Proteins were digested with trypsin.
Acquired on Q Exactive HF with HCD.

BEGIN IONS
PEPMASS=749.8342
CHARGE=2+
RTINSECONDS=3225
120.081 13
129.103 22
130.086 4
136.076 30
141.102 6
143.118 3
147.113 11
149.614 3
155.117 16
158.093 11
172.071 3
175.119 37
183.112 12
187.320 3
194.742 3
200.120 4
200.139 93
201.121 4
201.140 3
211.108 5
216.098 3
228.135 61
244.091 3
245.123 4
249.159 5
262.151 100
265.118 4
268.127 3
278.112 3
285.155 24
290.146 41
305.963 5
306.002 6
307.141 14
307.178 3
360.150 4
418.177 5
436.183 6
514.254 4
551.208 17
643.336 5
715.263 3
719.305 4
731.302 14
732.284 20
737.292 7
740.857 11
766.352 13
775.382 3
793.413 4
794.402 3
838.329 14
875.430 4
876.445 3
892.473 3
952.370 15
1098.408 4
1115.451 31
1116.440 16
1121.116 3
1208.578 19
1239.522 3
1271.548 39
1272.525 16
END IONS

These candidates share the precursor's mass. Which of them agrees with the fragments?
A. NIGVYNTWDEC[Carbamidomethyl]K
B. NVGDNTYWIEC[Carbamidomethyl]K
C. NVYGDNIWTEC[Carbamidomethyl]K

The answer is A.

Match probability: 0.99
Interpreted peaks:
ion	m/z
y1-H2O	129.103
y1-NH3	130.086
imm(Y)	136.076
y1	147.113
a2	200.139
a2 iso1	201.140
b2-NH3	211.108
NT internal	216.098
b2	228.135
b3-NH3	268.127
YN internal	278.112
b3	285.155
y2	307.141
y3-H2O	418.177
y3	436.183
y4	551.208
y5	737.292
y6	838.329
y7	952.370
y8-NH3	1098.408
y8	1115.451
y10	1271.548